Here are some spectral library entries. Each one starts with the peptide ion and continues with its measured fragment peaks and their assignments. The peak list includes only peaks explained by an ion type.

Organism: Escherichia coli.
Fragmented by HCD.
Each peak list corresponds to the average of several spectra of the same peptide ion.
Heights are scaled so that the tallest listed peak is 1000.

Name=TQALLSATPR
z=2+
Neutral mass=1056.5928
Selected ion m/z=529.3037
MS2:
m/z 74.061 (357) [a1]
m/z 84.045 (177) [immonium Q-NH3]
m/z 86.097 (1000) [immonium L/I]
m/z 101.071 (141) [immonium Q]
m/z 175.119 (240) [y1]
m/z 212.103 (62) [b2-H2O]
m/z 230.113 (527) [b2]
m/z 255.145 (135) [y2-NH3]
m/z 272.172 (506) [y2]
m/z 284.124 (88) [b3-NH3]
m/z 301.150 (361) [b3]
m/z 444.256 (56) [y4]
m/z 531.288 (297) [y5]
m/z 644.372 (290) [y6]
m/z 757.456 (173) [y7]
m/z 828.493 (346) [y8]
Assignment confidence: 99%

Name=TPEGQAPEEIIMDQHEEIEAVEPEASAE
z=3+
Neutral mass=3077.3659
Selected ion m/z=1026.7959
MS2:
m/z 102.055 (185) [immonium E]
m/z 110.072 (65) [immonium H]
m/z 148.060 (342) [y1]
m/z 171.113 (138) [a2]
m/z 199.108 (412) [b2]
m/z 201.086 (170) [y2-H2O]
m/z 219.097 (211) [y2]
m/z 229.117 (50) [int(VE)]
m/z 284.124 (126) [int(PEG)]
m/z 306.130 (166) [y3]
m/z 310.140 (53) [b3-H2O]
m/z 328.151 (67) [b3]
m/z 367.161 (479) [b4-H2O]
m/z 377.166 (67) [y4]
m/z 385.171 (208) [b4]
m/z 412.182 (199) [int(PEGQ)]
m/z 456.209 (76) [int(PEASA)]
m/z 495.221 (51) [b5-H2O]
m/z 496.204 (133) [b5-NH3]
m/z 513.230 (221) [b5]
m/z 566.255 (253) [b6-H2O]
m/z 567.246 (69) [b6-NH3]
m/z 584.266 (440) [b6]
m/z 603.262 (1000) [y6]
m/z 732.305 (154) [y7]
m/z 939.406 (137) [b9]
m/z 967.923 (393) [b17^2]
m/z 1024.466 (129) [b18^2]
m/z 1024.969 (255) [b18^2+i]
m/z 1052.492 (54) [b10]
m/z 1088.989 (403) [b19^2]
m/z 1124.507 (299) [b20^2]
m/z 1165.572 (69) [b11]
m/z 1174.031 (146) [b21^2]
m/z 1351.599 (51) [b24^2]
Assignment confidence: 99%

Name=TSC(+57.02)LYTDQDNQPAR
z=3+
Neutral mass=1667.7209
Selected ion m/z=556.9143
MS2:
m/z 133.043 (349) [immonium C(cam)]
m/z 136.076 (465) [immonium Y]
m/z 158.092 (145) [y1-NH3]
m/z 161.092 (130) [a2]
m/z 172.108 (83) [y3^2]
m/z 175.119 (823) [y1]
m/z 189.087 (148) [b2]
m/z 246.156 (118) [y2]
m/z 331.107 (135) [b3-H2O]
m/z 343.208 (1000) [y3]
m/z 349.118 (163) [b3]
m/z 444.195 (109) [b4-H2O]
m/z 454.241 (93) [y4-NH3]
m/z 462.202 (116) [b4]
m/z 471.267 (180) [y4]
m/z 568.282 (95) [y5-NH3]
m/z 585.311 (363) [y5]
m/z 683.307 (90) [y6-NH3]
m/z 700.339 (322) [y6]
m/z 811.373 (141) [y7-NH3]
m/z 828.397 (104) [y7]
Assignment confidence: 99%